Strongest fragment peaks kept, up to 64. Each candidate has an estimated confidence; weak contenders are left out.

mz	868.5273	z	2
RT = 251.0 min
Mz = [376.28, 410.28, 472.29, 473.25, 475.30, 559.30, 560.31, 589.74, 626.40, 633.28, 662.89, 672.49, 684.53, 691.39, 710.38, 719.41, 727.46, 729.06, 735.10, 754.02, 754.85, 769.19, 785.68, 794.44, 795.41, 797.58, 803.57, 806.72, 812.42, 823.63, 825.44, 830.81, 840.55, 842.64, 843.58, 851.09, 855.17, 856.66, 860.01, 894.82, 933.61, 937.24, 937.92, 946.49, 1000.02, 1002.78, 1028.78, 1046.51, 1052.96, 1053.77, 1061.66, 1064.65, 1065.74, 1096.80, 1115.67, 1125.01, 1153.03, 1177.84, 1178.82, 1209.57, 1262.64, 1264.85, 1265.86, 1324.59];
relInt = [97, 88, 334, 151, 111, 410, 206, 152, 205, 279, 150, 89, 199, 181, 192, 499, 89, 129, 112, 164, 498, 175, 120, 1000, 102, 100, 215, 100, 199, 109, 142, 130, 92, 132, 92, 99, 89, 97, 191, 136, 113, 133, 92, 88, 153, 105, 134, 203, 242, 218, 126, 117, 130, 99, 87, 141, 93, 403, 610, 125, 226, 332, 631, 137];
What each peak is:
472.29,y5
559.30,y6 +S
672.49,y7 +L
785.68,y8 +L
842.64,y9 +G
710.38,b5
823.63,b6 +L
1064.65,b9 +AGL
1177.84,b10 +L
1264.85,b11 +S
933.61,b8-H2O
843.58,y9 isotope
Peptide: [TMT6plex]-ALAPQLAGLLSPGSVL
Estimated confidence: 0.85
Calculated monoisotopic mass: 1735.0447 Da
Error: -2.7 ppm
Matched intensity: 20%
Backbone bonds with an ion: 7 of 15
Protein match: Sepiapterin reductase (Spr, P18297)
Location: 23-38
Taxon: Rattus norvegicus
Residues the ladder does not order: A1-Q5, P12-L16

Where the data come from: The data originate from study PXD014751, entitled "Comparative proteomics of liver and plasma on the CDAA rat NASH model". Species: Rattus norvegicus. Recorded for this sample: strain: Han Wistar (RjHan:WI); time: 12 weeks on diet; diet: CDAA and CSAA animals mixed in one TMT plex. Proteins were digested with trypsin. Fragment spectra were generated by CID and measured on Orbitrap Fusion Lumos. MS2 resolution: low (0.5 m/z tolerance).